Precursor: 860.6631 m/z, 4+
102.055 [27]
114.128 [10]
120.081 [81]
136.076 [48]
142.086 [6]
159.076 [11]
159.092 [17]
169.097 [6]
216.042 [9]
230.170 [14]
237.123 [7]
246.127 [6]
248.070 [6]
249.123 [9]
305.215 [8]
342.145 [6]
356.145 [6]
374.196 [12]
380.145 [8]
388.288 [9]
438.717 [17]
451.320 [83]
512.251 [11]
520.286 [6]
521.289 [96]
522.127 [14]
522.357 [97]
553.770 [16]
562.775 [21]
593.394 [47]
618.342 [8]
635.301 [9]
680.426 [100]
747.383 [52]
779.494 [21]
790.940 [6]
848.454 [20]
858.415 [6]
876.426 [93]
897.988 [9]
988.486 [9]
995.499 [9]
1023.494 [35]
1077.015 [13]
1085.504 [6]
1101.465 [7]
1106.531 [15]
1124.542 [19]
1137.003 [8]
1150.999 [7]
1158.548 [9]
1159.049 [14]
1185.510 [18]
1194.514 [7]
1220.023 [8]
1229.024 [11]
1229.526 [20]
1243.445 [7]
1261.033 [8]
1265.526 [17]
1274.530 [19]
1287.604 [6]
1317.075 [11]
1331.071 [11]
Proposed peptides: {"[+304.2071]-TDPEEFTYDY[+79.9663]VDADRVSC[+57.0215]IVSAAK[+304.2071]": "very likely, 95%"}
Modified residues: a TMTpro tag on the N-terminus, phosphorylation on Y10, carbamidomethylation on C18 and a TMTpro tag on K24; Formula: C135[13C]14H230N31[15N]4O53PS; Calculated mass: 3438.6188 Da; Precursor mass error: +1.3 ppm; Share of listed intensity explained: 80%; Bond coverage: 19 of 23; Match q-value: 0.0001; Source protein: Actin filament-associated protein 1-like 2 (AFAP1L2, Q8N4X5); Protein positions: 450-473; Species: Homo sapiens; Precursor neutral mass: 3438.623 Da
Peaks accounted for: Imm-E = 102.055, Imm-F = 120.081, Imm-Y = 136.076, SA internal = 159.076, Imm-Y(ph) = 216.042, SC[+57.0215] internal = 248.070, FT internal = 249.123, cleaved tag = 305.215, PEE internal = 356.145, TYD internal = 380.145, y(1) = 451.320, b(2) = 521.289, YDY[+79.9663] internal = 522.127, y(2) = 522.357, y(3) = 593.394, b(3) = 618.342, y(4) = 680.426, b(4) = 747.383, y(5) = 779.494, y(12)++ = 790.940, y(13)++ = 848.454, b(5)-H2O = 858.415, b(5) = 876.426, y(14)++ = 897.988, a(6) = 995.499, b(6) = 1023.494, y(16)++ = 1077.015, b(15)++ = 1101.465, b(7)-H2O = 1106.531, b(7) = 1124.542, b(16)++ = 1150.999, y(17)++ = 1158.548, y(17)++ iso1 = 1159.049, b(17)-H2O++ = 1185.510, b(17)++ = 1194.514, b(18)-H2O++ = 1265.526, b(18)++ = 1274.530, b(8) = 1287.604, b(19)++ = 1331.071

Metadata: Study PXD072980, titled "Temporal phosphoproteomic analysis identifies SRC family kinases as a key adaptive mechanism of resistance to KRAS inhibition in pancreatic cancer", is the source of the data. The sample analysed here came from Homo sapiens. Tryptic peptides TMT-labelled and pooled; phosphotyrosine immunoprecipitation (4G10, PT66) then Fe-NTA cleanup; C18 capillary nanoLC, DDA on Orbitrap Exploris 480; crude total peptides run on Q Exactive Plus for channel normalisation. Experimental condition: strain: Panc 04.03; material: pancreatic cancer cells. Proteins were subjected to digestion with trypsin. Fragmentation was carried out by HCD, with Orbitrap Exploris 480 as the instrument.